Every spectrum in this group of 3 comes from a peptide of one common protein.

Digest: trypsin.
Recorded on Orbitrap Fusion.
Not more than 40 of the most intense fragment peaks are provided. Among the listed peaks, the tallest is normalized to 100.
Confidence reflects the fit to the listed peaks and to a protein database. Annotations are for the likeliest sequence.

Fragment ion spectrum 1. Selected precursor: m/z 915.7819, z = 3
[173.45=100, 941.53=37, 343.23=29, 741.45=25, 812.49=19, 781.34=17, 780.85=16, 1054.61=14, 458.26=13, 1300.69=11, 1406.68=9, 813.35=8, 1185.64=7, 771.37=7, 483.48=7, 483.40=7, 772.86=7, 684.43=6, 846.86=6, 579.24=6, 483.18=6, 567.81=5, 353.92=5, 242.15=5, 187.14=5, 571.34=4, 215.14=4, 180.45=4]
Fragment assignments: 941.53 y9; 343.23 y3; 741.45 y7; 812.49 y8; 781.34 b14(2+) isotope; 780.85 b14(2+); 1054.61 y10; 458.26 y4; 1300.69 y12; 813.35 b8; 1185.64 y11; 684.43 y6; 579.24 b6; 242.15 internal AGI; 571.34 y5
Candidate peptides:
- TGTGFDAYKEEFVDMIEAGILDPVK [0.99]

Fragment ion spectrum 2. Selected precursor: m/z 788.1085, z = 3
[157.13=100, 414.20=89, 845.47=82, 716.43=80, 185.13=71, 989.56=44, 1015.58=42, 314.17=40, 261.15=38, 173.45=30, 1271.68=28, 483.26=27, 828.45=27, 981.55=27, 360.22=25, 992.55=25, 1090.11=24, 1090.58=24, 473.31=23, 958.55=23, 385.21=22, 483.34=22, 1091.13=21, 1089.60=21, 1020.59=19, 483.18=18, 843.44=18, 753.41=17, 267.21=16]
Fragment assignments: 157.13 a2; 845.47 y8; 716.43 y7; 185.13 b2; 989.56 y19(2+); 1015.58 y10; 314.17 b3; 261.15 y2; 828.45 y8-17; 360.22 y3; 992.55 b9; 473.31 y4; 958.55 y9; 385.21 b4; 1089.60 y21(2+)
Candidate peptides:
- ALEAPLFHIVANAGLEGSVIVNK [0.99]

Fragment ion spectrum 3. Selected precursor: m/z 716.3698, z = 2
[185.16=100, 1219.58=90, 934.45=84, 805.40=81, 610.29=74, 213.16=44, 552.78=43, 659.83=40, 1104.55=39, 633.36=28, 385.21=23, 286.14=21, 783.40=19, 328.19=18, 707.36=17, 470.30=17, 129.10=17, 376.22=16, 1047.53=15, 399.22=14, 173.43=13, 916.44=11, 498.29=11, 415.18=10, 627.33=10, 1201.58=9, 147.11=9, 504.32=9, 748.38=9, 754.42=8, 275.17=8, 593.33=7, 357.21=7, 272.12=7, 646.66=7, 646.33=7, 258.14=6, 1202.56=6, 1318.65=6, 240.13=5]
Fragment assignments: 185.16 a2; 1219.58 y12; 934.45 y9; 805.40 y8; 610.29 y12(2+); 213.16 b2; 552.78 y11(2+); 659.83 y13(2+); 1104.55 y11; 633.36 y6; 385.21 b4; 286.14 internal DGL; 328.19 b3; 707.36 precursor-18(2+); 470.30 a5; 129.10 y1-18; 376.22 y4; 1047.53 y10; 916.44 y9-18; 498.29 b5; 415.18 internal DGLE; 627.33 b6; 1201.58 y12-18; 147.11 y1; 504.32 y5; 748.38 y7; 275.17 y3; 357.21 a4; 272.12 internal VDG; 258.14 y3-17; 1202.56 y12-17; 1318.65 y13
Candidate peptides:
- IVDGLEGDEKTGAK [0.99]

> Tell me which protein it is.
Chaperonin GroEL (groL, A0A3E2VRF1, Enterocloster citroniae).

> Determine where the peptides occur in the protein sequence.
IVDGLEGDEKTGAK (427-440), ALEAPLFHIVANAGLEGSVIVNK (445-467), TGTGFDAYKEEFVDMIEAGILDPVK (473-497).

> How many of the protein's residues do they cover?
62 of 540 residues covered (11%).